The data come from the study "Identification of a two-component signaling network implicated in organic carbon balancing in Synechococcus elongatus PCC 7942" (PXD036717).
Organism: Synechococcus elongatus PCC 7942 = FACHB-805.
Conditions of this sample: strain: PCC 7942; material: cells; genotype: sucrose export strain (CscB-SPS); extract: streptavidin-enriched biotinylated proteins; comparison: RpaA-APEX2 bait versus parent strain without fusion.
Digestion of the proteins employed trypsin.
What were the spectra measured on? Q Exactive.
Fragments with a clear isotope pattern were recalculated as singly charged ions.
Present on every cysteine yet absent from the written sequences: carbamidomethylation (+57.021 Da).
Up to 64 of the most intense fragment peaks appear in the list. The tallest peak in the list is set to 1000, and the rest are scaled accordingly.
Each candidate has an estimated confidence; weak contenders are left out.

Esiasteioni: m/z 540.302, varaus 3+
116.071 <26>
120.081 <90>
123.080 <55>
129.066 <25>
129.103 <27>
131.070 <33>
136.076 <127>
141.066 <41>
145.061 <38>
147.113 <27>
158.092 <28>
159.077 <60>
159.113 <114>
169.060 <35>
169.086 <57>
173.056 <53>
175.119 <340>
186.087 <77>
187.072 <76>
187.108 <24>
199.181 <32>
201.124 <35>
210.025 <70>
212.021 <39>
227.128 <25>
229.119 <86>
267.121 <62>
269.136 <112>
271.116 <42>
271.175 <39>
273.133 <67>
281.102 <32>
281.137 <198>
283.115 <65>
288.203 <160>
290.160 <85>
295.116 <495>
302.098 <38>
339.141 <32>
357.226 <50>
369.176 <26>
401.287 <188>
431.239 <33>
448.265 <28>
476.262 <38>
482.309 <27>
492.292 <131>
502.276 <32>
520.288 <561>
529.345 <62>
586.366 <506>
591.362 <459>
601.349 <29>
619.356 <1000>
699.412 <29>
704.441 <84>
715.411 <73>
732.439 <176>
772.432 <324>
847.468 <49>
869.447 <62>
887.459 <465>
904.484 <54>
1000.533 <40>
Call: RVTYVIDGEGQIIR - 99%
Mods: none
Calculated mass: 1617.8839 Da
Matched intensity: 74%
Taxon: Synechococcus elongatus
Measured neutral mass: 1617.884 Da
Order taken from the database: R1-T3
Explained peaks: 175.119 is y1 | 288.203 is y2 | 401.287 is y3 | 529.345 is y4 | 586.366 is y5 | 715.411 is y6 | 772.432 is y7 | 887.459 is y8 | 1000.533 is y9 | 357.226 is b3 | 520.288 is b4 | 619.356 is b5 | 732.439 is b6 | 847.468 is b7 | 904.484 is b8 | 158.092 is y1-NH3 | 271.175 is y2-NH3 | 869.447 is y8-H2O | 120.081 is b2-NH3²⁺ | 502.276 is b4-H2O | 601.349 is b5-H2O | 492.292 is a4 | 591.362 is a5 | 704.441 is a6 | 145.061 is int DG-CO | 159.077 is int GE-CO | 169.060 is int GE-H2O | 173.056 is int DG | 186.087 is int GQ | 187.072 is int GE | 201.124 is int VT | 229.119 is int ID | 302.098 is int DGE | 136.076 is Y immonium